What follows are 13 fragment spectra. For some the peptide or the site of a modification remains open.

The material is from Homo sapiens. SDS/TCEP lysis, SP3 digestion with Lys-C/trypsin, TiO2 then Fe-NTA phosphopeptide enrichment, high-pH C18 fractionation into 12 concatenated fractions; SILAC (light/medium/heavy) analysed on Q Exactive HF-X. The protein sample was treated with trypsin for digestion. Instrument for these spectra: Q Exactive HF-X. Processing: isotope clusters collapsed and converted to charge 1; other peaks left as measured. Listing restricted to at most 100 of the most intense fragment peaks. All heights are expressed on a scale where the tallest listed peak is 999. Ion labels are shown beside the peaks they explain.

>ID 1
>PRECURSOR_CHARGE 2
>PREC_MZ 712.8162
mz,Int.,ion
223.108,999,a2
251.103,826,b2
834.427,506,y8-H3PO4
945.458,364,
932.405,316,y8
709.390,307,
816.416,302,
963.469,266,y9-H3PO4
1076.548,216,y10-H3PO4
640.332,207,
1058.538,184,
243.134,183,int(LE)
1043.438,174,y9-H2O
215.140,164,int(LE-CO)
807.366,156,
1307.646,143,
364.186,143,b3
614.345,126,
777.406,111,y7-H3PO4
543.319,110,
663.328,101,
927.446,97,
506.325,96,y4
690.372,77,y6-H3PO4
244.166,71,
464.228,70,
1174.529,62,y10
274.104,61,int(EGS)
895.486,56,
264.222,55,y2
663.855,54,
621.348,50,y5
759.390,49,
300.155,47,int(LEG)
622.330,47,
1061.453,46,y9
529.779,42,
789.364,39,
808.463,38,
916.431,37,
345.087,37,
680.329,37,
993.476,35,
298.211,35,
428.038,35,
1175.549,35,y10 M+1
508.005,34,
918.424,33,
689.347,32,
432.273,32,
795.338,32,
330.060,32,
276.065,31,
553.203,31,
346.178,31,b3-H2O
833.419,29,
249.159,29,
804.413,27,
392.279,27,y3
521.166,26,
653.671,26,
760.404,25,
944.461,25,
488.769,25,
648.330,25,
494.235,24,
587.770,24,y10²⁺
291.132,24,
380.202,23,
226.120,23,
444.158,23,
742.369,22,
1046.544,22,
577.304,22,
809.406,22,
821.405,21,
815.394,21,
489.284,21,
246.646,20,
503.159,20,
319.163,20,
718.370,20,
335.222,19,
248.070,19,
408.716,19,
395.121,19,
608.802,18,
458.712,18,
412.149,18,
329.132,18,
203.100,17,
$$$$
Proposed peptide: SYLEGSS(ph)DNQLK(+4)
Match probability: 55%
Alternatives: SYLEGS(ph)SDNQLK(+4) (40%)

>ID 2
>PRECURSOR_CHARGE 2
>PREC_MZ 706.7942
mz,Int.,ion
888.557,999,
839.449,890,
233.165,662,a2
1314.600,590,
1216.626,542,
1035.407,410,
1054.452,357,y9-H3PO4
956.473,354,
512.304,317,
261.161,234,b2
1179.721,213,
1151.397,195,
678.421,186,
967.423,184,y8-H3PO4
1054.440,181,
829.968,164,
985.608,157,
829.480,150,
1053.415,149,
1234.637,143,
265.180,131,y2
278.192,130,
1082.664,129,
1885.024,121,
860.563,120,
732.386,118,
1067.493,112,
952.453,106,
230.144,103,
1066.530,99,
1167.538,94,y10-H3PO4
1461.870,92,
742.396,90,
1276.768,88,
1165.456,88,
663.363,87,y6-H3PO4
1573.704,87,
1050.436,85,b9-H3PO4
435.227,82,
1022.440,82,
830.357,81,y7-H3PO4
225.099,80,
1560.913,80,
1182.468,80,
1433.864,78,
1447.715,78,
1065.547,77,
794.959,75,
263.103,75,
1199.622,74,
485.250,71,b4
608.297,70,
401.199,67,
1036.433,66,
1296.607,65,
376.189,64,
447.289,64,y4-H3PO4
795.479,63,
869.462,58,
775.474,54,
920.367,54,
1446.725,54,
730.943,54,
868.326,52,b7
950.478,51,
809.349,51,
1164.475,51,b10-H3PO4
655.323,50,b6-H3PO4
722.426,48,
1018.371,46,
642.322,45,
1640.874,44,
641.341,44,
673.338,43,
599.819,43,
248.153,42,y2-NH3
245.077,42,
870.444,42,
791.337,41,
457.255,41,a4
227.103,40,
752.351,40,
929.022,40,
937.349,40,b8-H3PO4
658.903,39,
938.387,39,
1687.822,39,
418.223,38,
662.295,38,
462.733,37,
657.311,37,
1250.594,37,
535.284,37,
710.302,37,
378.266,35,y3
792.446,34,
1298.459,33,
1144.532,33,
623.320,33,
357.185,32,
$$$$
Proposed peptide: FLSHS(ph)TDS(ph)LNK(+4)
Match probability: 95%
Modified residues: phosphorylation on S5, phosphorylation on S8 and a SILAC label on K11 | Formula: C54H83[2H]4N15O25P2 | Calculated mass: 1411.5724 Da | Residues the ladder does not order: F1-L2, S3-H4, S5-D7, N10-K11

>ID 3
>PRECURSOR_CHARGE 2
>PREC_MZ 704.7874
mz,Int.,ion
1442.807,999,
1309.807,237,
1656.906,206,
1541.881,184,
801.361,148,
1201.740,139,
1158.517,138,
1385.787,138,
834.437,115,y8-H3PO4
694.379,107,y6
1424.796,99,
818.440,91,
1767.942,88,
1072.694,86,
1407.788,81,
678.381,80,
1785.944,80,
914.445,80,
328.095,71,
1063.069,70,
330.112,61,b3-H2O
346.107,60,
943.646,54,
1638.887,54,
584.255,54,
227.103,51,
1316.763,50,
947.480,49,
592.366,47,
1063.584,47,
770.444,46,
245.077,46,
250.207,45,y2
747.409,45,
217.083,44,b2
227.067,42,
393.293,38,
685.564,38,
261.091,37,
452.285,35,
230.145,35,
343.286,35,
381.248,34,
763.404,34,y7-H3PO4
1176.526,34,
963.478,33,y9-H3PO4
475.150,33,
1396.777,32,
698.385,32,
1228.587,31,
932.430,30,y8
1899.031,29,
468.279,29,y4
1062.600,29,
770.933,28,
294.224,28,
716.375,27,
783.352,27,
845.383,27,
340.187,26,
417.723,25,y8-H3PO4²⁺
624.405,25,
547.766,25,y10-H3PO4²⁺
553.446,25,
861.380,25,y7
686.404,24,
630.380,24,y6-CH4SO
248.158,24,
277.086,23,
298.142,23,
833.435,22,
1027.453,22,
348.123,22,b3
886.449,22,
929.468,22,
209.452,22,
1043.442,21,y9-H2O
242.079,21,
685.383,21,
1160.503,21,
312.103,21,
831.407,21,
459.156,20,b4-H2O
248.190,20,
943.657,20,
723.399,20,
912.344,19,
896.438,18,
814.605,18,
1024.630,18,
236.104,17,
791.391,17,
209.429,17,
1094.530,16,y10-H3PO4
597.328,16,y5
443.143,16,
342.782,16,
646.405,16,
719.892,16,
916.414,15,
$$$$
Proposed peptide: ESMEAS(ph)PEAM(ox)VK(+4)
Match probability: 70%
Alternatives: ESM(ox)EAS(ph)PEAMVK(+4) (20%)

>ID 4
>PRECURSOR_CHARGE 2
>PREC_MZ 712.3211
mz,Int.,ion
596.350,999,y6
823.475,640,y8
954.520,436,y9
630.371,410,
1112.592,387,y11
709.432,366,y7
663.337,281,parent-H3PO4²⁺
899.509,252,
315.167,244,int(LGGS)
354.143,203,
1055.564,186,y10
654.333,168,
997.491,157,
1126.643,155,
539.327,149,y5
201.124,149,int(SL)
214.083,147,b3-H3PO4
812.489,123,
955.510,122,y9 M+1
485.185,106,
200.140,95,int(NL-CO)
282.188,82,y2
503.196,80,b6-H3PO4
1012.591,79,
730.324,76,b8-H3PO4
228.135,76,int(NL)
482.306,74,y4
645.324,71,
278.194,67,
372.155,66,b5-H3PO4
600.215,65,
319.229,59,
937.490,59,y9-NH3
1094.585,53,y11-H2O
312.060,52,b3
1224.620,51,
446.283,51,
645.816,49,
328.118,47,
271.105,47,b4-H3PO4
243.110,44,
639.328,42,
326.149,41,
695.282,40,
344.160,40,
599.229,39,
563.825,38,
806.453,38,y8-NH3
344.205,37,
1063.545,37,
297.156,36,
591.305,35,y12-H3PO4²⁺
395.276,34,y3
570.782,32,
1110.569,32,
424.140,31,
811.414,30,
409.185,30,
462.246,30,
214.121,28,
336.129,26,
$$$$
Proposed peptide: SGS(ph)GTMNLGGSLTR(+6)
Match probability: 55%
Alternatives: S(ph)GSGTMNLGGSLTR(+6) (40%)

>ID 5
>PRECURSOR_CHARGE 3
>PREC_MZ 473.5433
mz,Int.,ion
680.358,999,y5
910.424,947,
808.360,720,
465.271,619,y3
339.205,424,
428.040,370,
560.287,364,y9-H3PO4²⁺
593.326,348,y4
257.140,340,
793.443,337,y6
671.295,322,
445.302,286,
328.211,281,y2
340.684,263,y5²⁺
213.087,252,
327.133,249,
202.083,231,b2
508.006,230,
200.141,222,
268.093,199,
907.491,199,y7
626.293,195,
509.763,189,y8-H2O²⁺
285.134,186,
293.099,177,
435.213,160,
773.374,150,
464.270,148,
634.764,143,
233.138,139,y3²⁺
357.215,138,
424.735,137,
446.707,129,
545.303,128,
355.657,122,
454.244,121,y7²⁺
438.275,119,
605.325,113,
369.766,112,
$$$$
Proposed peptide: SNT(ph)ENLSQHFR(+6)
Match probability: 95%
Modified residues: phosphorylation on T3 and a heavy SILAC label on R11 | Formula: C49[13C]6H86N19O23P | Calculated mass: 1417.6083 Da | Residues the ladder does not order: S1-N2, T3-E4, F10-R11

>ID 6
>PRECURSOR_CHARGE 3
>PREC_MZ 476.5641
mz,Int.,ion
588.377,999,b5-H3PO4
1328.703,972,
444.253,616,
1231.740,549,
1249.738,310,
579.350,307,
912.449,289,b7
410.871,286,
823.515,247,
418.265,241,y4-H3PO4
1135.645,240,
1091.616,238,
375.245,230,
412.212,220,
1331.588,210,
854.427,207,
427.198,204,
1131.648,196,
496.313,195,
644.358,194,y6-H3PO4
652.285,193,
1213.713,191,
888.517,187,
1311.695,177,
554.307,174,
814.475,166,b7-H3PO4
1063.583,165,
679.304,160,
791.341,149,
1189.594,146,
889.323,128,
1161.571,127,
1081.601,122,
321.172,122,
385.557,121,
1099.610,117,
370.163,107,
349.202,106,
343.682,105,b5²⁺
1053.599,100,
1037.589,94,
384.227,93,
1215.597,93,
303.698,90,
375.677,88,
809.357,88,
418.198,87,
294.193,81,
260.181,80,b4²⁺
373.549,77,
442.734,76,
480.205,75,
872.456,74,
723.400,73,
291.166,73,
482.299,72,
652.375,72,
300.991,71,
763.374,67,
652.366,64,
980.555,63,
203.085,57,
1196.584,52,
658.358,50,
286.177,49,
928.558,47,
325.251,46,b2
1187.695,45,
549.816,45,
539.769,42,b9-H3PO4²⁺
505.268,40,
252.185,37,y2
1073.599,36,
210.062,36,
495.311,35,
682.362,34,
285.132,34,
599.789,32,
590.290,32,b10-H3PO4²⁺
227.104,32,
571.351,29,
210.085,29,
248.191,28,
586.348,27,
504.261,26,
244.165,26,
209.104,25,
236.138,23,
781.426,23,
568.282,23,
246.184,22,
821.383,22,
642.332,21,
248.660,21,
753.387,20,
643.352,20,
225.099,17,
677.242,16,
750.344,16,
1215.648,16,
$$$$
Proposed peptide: R(+6)R(+6)PPS(ph)PEPS(ph)TK(+4)
Match probability: 98%
Modified residues: a heavy SILAC label on R1, a heavy SILAC label on R2, phosphorylation on S5, phosphorylation on S9 and a SILAC label on K11 | Formula: C41[13C]12H88[2H]4N18O23P2 | Calculated mass: 1426.6712 Da | Residues the ladder does not order: P6-E7, P8-S9, T10-K11

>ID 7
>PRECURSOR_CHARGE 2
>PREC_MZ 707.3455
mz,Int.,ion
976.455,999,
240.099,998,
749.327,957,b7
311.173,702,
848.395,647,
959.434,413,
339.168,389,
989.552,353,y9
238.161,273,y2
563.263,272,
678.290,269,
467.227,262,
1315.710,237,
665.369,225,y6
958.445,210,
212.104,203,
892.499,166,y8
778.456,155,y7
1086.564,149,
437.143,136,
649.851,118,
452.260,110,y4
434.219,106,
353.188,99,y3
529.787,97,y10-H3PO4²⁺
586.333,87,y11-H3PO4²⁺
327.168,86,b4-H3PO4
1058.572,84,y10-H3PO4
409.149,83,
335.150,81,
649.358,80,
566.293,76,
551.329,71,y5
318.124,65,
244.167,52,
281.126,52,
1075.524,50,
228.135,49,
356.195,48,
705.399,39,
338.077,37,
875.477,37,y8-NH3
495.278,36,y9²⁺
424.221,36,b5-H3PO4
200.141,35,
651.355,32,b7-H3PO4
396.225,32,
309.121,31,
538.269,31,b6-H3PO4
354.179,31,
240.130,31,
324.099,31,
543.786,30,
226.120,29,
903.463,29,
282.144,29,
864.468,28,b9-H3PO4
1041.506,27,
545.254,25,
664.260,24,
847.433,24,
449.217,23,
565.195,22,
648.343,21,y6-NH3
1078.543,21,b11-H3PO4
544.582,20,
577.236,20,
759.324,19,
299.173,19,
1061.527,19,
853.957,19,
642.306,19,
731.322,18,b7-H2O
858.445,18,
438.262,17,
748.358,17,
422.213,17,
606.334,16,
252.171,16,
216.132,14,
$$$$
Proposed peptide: SGIS(ph)PNLNVVDGR(+6)
Match probability: 99%
Modified residues: phosphorylation on S4 and a heavy SILAC label on R13 | Formula: C49[13C]6H95N18O23P | Calculated mass: 1412.6756 Da | Residues the ladder does not order: S1-S4, G12-R13

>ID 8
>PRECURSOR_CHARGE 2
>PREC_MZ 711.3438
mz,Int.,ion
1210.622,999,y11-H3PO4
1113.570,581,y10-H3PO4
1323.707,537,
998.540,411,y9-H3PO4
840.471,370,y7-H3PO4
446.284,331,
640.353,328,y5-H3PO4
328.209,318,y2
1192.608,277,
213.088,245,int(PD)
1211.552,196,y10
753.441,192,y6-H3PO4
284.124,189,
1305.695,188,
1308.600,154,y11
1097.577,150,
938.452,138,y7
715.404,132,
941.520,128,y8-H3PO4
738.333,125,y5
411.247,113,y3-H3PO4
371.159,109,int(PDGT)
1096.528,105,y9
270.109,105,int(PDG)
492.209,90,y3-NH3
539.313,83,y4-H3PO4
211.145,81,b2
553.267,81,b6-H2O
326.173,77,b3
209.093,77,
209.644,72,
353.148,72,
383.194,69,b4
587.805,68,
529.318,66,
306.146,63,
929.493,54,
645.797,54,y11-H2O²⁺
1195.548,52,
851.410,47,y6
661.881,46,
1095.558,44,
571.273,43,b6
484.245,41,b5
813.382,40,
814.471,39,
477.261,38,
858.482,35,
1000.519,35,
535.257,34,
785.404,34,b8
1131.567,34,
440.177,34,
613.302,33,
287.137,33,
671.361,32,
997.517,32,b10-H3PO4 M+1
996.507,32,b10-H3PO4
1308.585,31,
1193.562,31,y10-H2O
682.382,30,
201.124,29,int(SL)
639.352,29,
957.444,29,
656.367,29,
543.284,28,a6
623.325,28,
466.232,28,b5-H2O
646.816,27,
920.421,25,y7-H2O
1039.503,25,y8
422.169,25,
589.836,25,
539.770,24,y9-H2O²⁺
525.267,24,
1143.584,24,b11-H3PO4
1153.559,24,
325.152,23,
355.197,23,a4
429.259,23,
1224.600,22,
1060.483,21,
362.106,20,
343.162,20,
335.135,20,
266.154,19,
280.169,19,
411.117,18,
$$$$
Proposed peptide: LPDGTSLTQT(ph)FR(+6)
Match probability: 85%
Alternatives: LPDGTSLT(ph)QTFR(+6) (15%)
Modified residues: phosphorylation on T10 and a heavy SILAC label on R12 | Formula: C52[13C]6H95N16O23P | Calculated mass: 1420.6695 Da | Residues the ladder does not order: Q9-T10, F11-R12

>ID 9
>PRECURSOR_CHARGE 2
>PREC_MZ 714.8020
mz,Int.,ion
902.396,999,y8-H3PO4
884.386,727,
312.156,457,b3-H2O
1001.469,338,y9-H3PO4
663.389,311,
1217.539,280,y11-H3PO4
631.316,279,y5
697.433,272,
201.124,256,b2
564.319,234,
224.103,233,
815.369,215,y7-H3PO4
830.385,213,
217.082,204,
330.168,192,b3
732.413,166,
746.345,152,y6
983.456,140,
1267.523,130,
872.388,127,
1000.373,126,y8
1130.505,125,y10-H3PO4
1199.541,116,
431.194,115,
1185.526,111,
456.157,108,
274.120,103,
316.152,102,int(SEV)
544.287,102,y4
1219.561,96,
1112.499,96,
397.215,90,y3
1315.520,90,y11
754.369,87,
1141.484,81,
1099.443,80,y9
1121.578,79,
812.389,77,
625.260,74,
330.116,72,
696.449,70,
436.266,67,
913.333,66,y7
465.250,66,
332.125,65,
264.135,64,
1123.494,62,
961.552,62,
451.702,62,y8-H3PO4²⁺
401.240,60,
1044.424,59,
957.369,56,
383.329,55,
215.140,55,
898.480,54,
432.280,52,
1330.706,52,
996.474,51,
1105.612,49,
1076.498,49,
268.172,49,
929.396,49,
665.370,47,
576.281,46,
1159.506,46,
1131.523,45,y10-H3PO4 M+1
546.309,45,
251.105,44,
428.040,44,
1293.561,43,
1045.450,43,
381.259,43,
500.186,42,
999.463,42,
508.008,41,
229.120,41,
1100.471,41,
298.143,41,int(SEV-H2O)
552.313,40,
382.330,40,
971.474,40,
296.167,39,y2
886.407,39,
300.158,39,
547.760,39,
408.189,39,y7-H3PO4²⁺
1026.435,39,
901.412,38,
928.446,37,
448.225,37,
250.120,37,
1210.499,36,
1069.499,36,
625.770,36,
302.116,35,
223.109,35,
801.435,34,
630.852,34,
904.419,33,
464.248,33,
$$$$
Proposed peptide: ISEVSS(ph)DSFTDR(+6)
Match probability: 99%
Modified residues: phosphorylation on S6 and a heavy SILAC label on R12 | Formula: C49[13C]6H88N15O27P | Calculated mass: 1427.5913 Da | Residues the ladder does not order: D11-R12

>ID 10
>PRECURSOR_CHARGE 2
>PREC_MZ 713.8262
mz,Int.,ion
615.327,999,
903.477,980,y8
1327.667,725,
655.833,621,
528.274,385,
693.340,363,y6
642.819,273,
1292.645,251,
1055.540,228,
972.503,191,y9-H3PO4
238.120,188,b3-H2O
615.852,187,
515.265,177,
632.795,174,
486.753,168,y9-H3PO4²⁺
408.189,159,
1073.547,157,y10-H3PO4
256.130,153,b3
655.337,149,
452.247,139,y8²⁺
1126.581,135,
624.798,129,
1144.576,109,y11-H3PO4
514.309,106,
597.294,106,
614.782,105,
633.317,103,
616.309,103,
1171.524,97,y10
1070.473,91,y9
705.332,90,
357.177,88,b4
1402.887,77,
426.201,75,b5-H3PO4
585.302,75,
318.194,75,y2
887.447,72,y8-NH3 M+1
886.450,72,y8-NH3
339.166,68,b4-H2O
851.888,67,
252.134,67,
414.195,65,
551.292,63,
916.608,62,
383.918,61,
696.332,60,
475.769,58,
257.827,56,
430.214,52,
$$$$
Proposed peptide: SPATS(ph)PISSNSHR(+6)
Match probability: 99%
Modified residues: phosphorylation on S5 and a heavy SILAC label on R13 | Formula: C48[13C]6H90N19O24P | Calculated mass: 1425.6345 Da | Residues the ladder does not order: S1-A3, P6-I7, S8-S11, H12-R13

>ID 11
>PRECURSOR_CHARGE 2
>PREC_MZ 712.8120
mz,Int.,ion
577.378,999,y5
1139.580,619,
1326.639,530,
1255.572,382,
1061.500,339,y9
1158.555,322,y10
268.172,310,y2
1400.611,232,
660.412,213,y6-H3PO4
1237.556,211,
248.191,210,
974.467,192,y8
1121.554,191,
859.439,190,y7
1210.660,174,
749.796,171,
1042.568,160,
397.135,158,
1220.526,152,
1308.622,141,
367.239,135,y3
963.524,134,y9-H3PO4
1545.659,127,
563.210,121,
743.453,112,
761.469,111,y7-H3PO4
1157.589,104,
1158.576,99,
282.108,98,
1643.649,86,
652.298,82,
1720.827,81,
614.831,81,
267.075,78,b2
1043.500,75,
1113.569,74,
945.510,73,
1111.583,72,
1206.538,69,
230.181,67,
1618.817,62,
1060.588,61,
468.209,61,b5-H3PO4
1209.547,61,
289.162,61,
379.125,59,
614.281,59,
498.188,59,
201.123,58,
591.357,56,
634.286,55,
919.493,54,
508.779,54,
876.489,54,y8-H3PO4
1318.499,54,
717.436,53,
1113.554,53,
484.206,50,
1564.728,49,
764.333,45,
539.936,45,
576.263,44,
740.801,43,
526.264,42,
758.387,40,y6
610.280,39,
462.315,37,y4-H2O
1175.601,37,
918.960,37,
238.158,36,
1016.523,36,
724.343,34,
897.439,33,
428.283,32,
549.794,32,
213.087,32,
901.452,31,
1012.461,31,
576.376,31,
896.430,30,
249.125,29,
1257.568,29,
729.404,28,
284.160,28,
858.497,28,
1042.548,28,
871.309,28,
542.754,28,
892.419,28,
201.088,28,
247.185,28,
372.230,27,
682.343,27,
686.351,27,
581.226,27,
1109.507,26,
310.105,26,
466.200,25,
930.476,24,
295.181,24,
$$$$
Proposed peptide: VS(ph)PSDTT(ph)PLVSR(+6)
Match probability: 99%
Modified residues: phosphorylation on S2, phosphorylation on T7 and a heavy SILAC label on R12 | Formula: C47[13C]6H93N15O26P2 | Calculated mass: 1423.6093 Da | Residues the ladder does not order: V1-S2, P8-L9, S11-R12

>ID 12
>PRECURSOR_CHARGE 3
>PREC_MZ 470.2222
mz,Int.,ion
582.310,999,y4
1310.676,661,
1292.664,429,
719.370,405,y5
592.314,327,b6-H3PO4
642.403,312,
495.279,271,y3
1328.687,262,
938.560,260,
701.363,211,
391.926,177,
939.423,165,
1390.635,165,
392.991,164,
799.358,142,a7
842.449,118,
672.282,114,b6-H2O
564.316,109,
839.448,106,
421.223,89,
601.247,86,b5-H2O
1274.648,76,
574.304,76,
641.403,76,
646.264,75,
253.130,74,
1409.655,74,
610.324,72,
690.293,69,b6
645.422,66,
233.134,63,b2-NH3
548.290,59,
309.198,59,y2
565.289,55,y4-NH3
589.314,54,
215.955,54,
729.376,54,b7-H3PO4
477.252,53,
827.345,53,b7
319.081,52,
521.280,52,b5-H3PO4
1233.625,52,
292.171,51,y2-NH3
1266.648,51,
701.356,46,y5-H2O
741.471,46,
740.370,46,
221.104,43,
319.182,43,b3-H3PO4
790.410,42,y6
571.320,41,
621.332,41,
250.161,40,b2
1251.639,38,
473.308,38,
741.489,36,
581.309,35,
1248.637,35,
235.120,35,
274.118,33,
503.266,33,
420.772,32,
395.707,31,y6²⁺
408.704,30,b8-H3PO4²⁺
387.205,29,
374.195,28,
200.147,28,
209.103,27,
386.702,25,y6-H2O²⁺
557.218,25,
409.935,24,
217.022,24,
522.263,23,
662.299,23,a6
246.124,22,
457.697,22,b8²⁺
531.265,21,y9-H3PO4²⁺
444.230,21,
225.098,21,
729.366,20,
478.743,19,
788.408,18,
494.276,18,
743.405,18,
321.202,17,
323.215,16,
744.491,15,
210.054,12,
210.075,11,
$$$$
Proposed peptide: SR(+6)S(ph)TTAHSWQR(+6)
Match probability: 85%
Alternatives: SR(+6)ST(ph)TAHSWQR(+6) (15%)
Modified residues: a heavy SILAC label on R2, phosphorylation on S3 and a heavy SILAC label on R11 | Formula: C42[13C]12H86N21O21P | Calculated mass: 1407.6447 Da | Residues the ladder does not order: S1-R2, S3-T5, Q10-R11

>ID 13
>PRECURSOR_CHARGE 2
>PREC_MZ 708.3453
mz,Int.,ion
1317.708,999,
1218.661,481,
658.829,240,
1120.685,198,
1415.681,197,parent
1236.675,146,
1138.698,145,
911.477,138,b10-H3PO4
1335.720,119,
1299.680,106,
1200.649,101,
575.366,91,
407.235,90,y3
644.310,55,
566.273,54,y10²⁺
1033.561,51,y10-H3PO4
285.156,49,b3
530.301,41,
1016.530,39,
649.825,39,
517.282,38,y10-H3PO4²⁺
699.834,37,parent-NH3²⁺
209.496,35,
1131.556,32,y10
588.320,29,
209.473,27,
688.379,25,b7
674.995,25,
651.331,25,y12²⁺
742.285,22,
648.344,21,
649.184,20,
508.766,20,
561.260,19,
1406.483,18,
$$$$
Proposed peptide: NGLPGSR(+6)PGS(ph)PER(+6)
Match probability: 80%
Alternatives: NGLPGS(ph)R(+6)PGSPER(+6) (10%)